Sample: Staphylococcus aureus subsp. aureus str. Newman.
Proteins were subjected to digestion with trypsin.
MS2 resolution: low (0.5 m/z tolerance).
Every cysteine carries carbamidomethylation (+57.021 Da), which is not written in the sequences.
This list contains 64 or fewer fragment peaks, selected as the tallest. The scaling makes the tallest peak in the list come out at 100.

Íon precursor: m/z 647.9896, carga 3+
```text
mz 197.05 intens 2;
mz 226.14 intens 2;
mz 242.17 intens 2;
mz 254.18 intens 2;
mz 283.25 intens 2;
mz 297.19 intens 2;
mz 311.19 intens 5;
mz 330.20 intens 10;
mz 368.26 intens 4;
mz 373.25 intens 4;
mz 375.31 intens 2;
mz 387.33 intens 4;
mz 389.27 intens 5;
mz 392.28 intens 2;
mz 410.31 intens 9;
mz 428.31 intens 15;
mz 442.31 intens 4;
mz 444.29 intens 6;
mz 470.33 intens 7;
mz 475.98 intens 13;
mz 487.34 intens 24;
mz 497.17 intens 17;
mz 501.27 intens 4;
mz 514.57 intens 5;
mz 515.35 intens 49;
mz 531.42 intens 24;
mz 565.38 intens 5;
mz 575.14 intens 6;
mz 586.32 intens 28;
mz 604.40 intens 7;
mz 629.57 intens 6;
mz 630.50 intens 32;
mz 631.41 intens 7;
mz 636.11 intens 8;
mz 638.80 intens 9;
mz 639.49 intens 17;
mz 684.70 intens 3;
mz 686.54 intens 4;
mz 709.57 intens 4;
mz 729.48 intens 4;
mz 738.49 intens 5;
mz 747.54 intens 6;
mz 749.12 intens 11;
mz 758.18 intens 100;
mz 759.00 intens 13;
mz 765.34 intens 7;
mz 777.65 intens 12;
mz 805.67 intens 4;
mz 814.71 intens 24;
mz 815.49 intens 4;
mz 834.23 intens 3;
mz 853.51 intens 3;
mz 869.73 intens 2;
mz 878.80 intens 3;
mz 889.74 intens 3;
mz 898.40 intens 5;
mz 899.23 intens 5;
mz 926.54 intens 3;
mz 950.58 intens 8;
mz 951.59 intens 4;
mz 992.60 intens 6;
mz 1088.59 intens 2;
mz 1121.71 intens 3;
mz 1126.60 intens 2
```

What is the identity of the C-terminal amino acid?
It is lysine (K).

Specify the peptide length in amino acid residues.
17 residues in total.

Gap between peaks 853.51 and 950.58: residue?
The residue mass of proline (P) is 97.05, which matches the gap of 97.07.

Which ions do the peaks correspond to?
y3 at 389.27, b4-H2O at 410.31, b4 or b8(2+) at 428.31, y8(2+) at 475.98, y4-NH3 at 487.34, b9(2+) at 497.17, y15(3+) at 586.32, y12(2+) at 709.57, y6 at 738.49, y13-H2O(2+) at 749.12, y13(2+) at 758.18, b14(2+) at 777.65, y14(2+) at 814.71, b15(2+) at 834.23, y7 at 853.51, b16(2+) at 898.40, y8 at 950.58, y8 isotope at 951.59, b9 at 992.60

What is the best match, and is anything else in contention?
ADKLPSKDHPDYADLEK (near certain, 99%)

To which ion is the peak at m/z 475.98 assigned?
m/z 475.98 is assigned as y8(2+), that is, the last 8 residues (PDYADLEK), charge 2+.

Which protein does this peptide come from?
Thioredoxin (NCTC8317_01881, A0AB74Q5Q8), residues 140 to 156; number of other genes with the same peptide: 5.

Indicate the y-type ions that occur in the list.
y3, y6, y7, y8, y12, y13, y14 and y15.